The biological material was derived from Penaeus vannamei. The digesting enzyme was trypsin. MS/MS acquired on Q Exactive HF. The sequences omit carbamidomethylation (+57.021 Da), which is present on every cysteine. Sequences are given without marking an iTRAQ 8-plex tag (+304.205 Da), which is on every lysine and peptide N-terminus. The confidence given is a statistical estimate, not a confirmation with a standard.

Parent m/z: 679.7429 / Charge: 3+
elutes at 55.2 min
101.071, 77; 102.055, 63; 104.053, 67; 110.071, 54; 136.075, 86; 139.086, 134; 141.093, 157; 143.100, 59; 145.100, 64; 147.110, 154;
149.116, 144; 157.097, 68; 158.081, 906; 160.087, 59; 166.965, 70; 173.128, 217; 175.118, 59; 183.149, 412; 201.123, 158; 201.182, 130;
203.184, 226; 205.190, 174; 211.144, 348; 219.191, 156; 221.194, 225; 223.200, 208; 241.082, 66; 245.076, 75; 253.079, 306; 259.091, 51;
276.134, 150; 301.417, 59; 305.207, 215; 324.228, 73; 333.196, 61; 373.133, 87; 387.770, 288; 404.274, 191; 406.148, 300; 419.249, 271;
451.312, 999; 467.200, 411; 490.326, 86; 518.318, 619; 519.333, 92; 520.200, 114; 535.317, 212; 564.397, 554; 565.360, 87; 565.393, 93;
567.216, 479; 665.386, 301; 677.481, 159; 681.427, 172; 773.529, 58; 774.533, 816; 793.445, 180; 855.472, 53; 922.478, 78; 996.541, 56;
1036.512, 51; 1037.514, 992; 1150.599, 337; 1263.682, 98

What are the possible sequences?
NVFQEDILPLLK
Probability: 99%
Other contenders: nothing close

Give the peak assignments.
101.071 [Q immonium] | 102.055 [E immonium] | 183.149 [LP-CO internal] | 211.144 [LP internal] | 245.076 [ED internal] | 276.134 [FQ internal] | 324.228 [ILP internal] | 373.133 [QED internal] | 387.770 [y(4)^2+] | 419.249 [b(1)] | 451.312 [y(1)] | 490.326 [a(2)] | 518.318 [b(2)] | 520.200 [FQED internal] | 564.397 [y(2)] | 665.386 [b(3)] | 677.481 [y(3)] | 774.533 [y(4)] | 793.445 [b(4)] | 922.478 [b(5)] | 1037.514 [b(6)] | 1150.599 [b(7)] | 1263.682 [b(8)]

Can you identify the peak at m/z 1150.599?
m/z 1150.599 represents b(7), namely the first 7 residues (NVFQEDI), charge 1+.

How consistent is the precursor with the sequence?
The computed m/z is 679.7450; the error is therefore -3.1 ppm.

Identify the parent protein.
Xanthine dehydrogenase (C7M84_013571, A0A3R7NW33), residues 912 to 923.

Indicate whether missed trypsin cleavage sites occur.
Zero.